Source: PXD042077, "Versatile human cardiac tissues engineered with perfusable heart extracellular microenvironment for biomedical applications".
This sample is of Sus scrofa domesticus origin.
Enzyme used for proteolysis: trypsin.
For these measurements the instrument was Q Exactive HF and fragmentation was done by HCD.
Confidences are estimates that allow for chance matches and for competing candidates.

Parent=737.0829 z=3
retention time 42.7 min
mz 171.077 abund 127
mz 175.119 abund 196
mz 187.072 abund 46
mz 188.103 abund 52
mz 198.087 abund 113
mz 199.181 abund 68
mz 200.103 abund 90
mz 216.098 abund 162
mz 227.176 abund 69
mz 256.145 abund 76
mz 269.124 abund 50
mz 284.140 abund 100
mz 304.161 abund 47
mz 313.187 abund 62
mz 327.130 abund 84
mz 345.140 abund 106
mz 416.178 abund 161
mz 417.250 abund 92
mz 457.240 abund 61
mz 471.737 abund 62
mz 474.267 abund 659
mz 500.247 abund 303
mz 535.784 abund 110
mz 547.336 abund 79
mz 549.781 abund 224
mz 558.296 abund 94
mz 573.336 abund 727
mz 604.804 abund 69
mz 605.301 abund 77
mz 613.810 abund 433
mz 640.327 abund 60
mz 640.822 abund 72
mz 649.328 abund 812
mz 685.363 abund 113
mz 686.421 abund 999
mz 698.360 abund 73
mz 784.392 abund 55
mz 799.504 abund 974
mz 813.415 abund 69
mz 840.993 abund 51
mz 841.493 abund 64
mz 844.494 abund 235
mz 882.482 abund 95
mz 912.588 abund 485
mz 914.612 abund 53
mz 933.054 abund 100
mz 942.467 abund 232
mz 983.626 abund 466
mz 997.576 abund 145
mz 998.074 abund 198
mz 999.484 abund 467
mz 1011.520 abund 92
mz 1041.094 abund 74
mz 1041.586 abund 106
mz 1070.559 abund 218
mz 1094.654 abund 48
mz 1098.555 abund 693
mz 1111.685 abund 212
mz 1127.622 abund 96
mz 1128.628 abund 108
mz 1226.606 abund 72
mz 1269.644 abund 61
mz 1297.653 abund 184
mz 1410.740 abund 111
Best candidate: [Carbamidomethyl]-ASEALRQEGVQALILVGLER
How sure: 0.80
Competing matches: none of these [0.20]
Observed mass: 2208.227 Da
Annotated peaks: 175.119 y1+; 187.072 internal EG; 188.103 a2+; 198.087 b2-H2O+; 199.181 internal LI-CO; 200.103 internal QA; 216.098 b2+; 227.176 internal LI; 304.161 y2+; 313.187 internal QAL; 327.130 b3-H2O+; 345.140 b3+; 416.178 b4+; 417.250 y3+; 457.240 y4-NH3+; 471.737 b8++; 474.267 y4+; 500.247 b9++; 547.336 y10-H2O++; 549.781 b10++; 573.336 y5+; 604.804 b11-H2O++; 605.301 b11-NH3++; 613.810 b11++; 640.327 b12-H2O++; 649.328 b12++; 685.363 b6+; 686.421 y6+; 799.504 y7+; 813.415 b7+; 840.993 y15++; 841.493 y15++ isotope; 912.588 y8+; 933.054 y17++; 942.467 b8+; 983.626 y9+; 997.576 y18++; 998.074 y18++ isotope; 999.484 b9+; 1041.094 y19++; 1070.559 a10+; 1094.654 y10-NH3+; 1098.555 b10+; 1111.685 y10+; 1226.606 b11+; 1297.653 b12+; 1410.740 b13+